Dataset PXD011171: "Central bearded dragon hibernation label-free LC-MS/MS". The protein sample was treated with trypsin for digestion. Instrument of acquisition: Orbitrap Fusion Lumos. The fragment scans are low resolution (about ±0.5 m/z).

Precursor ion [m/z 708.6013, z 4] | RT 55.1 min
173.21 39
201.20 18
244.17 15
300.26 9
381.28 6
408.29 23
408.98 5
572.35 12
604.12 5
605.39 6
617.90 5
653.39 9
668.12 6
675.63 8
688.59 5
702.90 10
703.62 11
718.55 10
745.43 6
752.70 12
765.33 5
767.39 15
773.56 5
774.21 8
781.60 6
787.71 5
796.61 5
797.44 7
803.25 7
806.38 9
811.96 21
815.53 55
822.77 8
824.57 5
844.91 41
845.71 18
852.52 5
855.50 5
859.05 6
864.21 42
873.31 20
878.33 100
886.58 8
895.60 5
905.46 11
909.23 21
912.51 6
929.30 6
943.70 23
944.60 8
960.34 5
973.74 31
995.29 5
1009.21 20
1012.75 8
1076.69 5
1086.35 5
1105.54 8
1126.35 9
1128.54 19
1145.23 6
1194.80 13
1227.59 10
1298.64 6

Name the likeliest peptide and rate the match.
SIVVDFFHC(+57.02)PPPHAVGQGAPSLHHPQ, probability 99%

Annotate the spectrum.
815.53 y7, 864.21 y17(2+), 844.91 y23(3+), 173.21 a2, 973.74 b18(2+), 943.70 y9, 408.29 y7(2+), 811.96 y22(3+) or b23-H2O(3+), 1009.21 b19(2+), 1128.54 y11, 201.20 b2, 244.17 y2, 767.39 b13(2+) or y15(2+), 1227.59 y12, 718.55 y6 or y14(2+), 300.26 b3, 1012.75 y19(2+), 886.58 y8, 1105.54 b9, 675.63 y19(3+), 944.60 y9 13C, 797.44 y7-H2O, 803.25 b14(2+), 1298.64 y13, 773.56 y21(3+), 1086.35 y20(2+), 852.52 b15(2+)